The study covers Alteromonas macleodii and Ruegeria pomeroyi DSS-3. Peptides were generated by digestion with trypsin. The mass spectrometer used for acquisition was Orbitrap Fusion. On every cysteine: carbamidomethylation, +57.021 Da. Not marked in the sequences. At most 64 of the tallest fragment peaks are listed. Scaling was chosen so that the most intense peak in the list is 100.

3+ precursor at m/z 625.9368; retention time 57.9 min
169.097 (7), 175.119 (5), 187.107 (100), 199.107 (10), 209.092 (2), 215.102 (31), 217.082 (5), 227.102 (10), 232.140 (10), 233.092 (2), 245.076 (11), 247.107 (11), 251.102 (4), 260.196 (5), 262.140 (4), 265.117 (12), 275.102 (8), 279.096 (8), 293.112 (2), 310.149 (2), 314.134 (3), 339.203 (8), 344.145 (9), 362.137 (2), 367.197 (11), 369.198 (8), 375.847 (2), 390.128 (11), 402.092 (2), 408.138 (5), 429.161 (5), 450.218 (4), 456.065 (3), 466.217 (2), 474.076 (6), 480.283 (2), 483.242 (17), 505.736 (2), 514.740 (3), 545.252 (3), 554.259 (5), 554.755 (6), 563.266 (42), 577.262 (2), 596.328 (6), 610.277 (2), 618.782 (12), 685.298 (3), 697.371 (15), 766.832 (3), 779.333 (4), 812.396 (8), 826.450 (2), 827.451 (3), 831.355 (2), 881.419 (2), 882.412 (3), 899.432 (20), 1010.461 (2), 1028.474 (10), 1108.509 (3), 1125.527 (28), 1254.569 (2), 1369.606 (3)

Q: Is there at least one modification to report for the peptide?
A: Negative.

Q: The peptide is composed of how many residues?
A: Residues: 16.

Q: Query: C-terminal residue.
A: Arginine, symbol R.

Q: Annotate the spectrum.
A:
m/z 175.119: y1 +R
m/z 232.140: y2 +G
m/z 369.198: y3 +H
m/z 483.242: y4 +N
m/z 596.328: y5 +I
m/z 697.371: y6 +T
m/z 812.396: y7 +D
m/z 899.432: y8 +S
m/z 450.218: y8^2+
m/z 1028.474: y9 +E
m/z 514.740: y9^2+
m/z 1125.527: y10 +P
m/z 563.266: y10^2+
m/z 1254.569: y11 +E
m/z 1369.606: y12 +D
m/z 685.298: y12^2+
m/z 766.832: y13^2+ +Y
m/z 831.355: y14^2+ +E
m/z 215.102: b2 +DV
m/z 344.145: b3 +E
m/z 466.217: y4-NH3
m/z 881.419: y8-H2O
m/z 882.412: y8-NH3
m/z 1010.461: y9-H2O
m/z 505.736: y9-H2O^2+
m/z 1108.509: y10-NH3
m/z 554.259: y10-H2O^2+
m/z 554.755: y10-NH3^2+
m/z 618.782: y11-H2O^2+
m/z 187.107: a2
m/z 199.107: internal-EP-CO
m/z 209.092: internal-EP-H2O
m/z 217.082: internal-ES
m/z 227.102: internal-EP
m/z 245.076: internal-DE
m/z 251.102: internal-YD-CO
m/z 265.117: internal-EY-CO
m/z 275.102: internal-EY-H2O
m/z 279.096: internal-YD
m/z 293.112: internal-EY
m/z 314.134: internal-PES
m/z 390.128: internal-EYD-H2O
m/z 408.138: internal-EYD
m/z 429.161: internal-PESD

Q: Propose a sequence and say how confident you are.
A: DVEYDEPESDTINHGR (0.99)

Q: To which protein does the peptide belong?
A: Type I phosphodiesterase/nucleotide pyrophosphatase family protein (SPO3000, Q5LP50, Ruegeria pomeroyi), residues 145 to 160.

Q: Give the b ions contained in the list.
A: b2 and b3.

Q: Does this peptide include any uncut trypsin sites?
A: No, none.